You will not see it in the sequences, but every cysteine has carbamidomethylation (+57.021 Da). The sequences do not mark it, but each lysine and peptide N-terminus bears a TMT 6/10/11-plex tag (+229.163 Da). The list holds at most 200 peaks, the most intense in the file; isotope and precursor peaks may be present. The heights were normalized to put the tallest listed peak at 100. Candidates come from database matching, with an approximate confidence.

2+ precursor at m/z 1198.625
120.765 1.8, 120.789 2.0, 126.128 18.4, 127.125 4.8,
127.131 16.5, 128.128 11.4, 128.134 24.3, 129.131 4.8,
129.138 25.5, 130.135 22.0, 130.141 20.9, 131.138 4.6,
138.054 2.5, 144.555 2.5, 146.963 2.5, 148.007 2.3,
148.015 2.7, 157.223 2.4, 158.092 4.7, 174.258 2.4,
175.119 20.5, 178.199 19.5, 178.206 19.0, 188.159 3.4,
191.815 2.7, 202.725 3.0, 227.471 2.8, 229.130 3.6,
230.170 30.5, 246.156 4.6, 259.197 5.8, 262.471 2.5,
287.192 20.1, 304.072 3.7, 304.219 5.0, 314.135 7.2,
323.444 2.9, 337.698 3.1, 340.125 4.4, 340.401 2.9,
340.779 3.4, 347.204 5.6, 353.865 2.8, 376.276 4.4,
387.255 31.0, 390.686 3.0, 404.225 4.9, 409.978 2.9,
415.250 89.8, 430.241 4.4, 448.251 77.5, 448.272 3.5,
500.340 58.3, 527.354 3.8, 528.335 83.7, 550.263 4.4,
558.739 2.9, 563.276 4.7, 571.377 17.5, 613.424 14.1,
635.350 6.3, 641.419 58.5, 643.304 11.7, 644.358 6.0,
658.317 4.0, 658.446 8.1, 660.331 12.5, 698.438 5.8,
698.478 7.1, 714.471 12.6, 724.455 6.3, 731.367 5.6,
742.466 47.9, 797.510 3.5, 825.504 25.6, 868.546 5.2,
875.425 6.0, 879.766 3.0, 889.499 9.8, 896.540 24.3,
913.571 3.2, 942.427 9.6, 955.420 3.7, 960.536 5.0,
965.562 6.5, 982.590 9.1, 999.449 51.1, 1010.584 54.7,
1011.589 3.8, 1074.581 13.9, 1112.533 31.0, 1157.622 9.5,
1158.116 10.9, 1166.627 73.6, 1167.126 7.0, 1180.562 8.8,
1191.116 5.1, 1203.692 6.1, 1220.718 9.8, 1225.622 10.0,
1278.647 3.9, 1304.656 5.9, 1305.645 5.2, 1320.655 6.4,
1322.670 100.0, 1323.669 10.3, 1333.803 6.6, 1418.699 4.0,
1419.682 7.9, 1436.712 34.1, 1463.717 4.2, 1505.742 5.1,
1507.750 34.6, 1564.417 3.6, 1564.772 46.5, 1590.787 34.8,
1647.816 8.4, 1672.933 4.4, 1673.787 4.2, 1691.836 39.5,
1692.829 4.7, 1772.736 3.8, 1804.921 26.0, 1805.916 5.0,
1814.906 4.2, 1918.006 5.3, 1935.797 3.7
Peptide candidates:
* GQILTM[Oxidation]ANPIIGN[Ammonia-loss]GGAPDTTAR: 0.70
Observed mass: 2395.235 Da
Fragment ions:
m/z 1322.67: y14
m/z 415.25: b2
m/z 528.34: b3
m/z 448.25: y4
m/z 1166.63: parent-CH4SO(2+)
m/z 641.42: b4
m/z 500.34: a3
m/z 1010.58: b8-CH4SO
m/z 999.45: y11
m/z 742.47: b5
m/z 1691.84: y18-CH4SO
m/z 1590.79: y17-CH4SO
m/z 1507.75: y16
m/z 1436.71: y15
m/z 387.26: a2
m/z 1112.53: y12
m/z 230.17: cleaved tag
m/z 1804.92: y19-CH4SO
m/z 825.50: b6-CH4SO
m/z 129.14: reporter ion
m/z 128.13: reporter ion
m/z 896.54: b7-CH4SO
m/z 130.14: reporter ion
m/z 130.14: reporter ion
m/z 175.12: y1
m/z 287.19: b1
m/z 126.13: reporter ion
m/z 127.13: reporter ion
m/z 613.42: a4
m/z 1074.58: b8
m/z 714.47: a5
m/z 660.33: y6
m/z 643.30: y6-NH3
m/z 128.13: reporter ion
m/z 1323.67: y14 iso1
m/z 1225.62: y13
m/z 889.50: b6
m/z 1220.72: b10-CH4SO
m/z 942.43: y10
m/z 1419.68: y15-NH3
m/z 314.14: int PDT
m/z 1167.13: parent-CH4SO(2+) iso1
m/z 1333.80: b11-CH4SO
m/z 724.46: b5-H2O
m/z 1304.66: y14-H2O
m/z 259.20: a1
m/z 347.20: y3
m/z 731.37: y7
m/z 1918.01: y20-CH4SO
m/z 1805.92: y19-CH4SO iso1
m/z 960.54: b7
m/z 127.13: reporter ion
m/z 129.13: reporter ion
m/z 563.28: y5
m/z 1692.83: y18-CH4SO iso1
m/z 158.09: y1-NH3
m/z 246.16: y2
m/z 131.14: reporter ion
m/z 430.24: y4-H2O
m/z 1418.70: y15-H2O
m/z 1011.59: b8-CH4SO iso1
m/z 229.13: y2-NH3

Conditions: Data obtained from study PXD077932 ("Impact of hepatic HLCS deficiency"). This sample is of Mus musculus origin. Conditions of this sample: run type: fraction series; material: liver; genotype: Hlcs floxed; time: 24 h fasted; tmt mix: eGFP-injected control and iCre-injected Hlcs liver knockout; fraction: 5. Protease: trypsin. Instrument = Orbitrap Fusion Lumos; fragmentation = HCD.